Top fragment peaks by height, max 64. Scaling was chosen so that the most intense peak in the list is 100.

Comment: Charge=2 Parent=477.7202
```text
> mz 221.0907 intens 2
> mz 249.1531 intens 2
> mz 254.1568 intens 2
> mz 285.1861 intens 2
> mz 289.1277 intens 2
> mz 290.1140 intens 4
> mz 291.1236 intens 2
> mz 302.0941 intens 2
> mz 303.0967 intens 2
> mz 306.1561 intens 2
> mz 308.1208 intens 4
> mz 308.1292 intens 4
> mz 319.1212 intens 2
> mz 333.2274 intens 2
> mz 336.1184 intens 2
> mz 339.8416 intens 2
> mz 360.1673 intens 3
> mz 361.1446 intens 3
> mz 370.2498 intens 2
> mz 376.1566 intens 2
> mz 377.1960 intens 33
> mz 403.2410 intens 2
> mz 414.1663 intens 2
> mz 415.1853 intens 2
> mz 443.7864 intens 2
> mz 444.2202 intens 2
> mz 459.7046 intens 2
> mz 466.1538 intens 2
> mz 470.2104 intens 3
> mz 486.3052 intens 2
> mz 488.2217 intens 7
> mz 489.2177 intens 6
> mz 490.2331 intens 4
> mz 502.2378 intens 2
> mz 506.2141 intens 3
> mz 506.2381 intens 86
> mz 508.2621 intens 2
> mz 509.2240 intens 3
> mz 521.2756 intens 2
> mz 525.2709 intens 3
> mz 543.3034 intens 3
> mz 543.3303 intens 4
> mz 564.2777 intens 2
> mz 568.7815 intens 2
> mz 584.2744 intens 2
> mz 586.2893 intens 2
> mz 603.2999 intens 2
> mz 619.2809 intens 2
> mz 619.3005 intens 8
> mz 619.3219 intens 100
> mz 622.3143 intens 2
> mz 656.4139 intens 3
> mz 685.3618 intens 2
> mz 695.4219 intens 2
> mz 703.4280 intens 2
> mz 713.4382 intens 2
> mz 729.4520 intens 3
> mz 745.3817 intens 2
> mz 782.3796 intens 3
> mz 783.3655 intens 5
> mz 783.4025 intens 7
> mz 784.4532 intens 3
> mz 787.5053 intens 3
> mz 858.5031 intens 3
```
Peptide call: DGYLEAMR
Confidence: very strong, 99%
Modifications: none; Formula: C40H63N11O14S; Error: -1.9 ppm; Explained intensity: 61%; Bonds covered: 5 of 7; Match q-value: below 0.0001; From protein: SalR-family ligand-binding transcriptional regulator (CCNA_02401, A0A0H3CAD0); Neutral mass: 953.426 Da; Residues whose order the peaks leave open: D1-G2, M7-R8
Peaks accounted for: {"internal GY": 221.0907, "y2": 306.1561, "a3": 308.1208, "b3": 336.1184, "y3-NH3": 360.1673, "y3": 377.1960, "y4": 506.2381, "y5": 619.3219, "y6": 782.3796}

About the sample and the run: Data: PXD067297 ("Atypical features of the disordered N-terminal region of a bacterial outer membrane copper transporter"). The biological source of the sample is Caulobacter vibrioides NA1000. Recorded for this sample: strain: NA1000; medium: PYE. The sample was digested using trypsin. MS used: timsTOF Pro.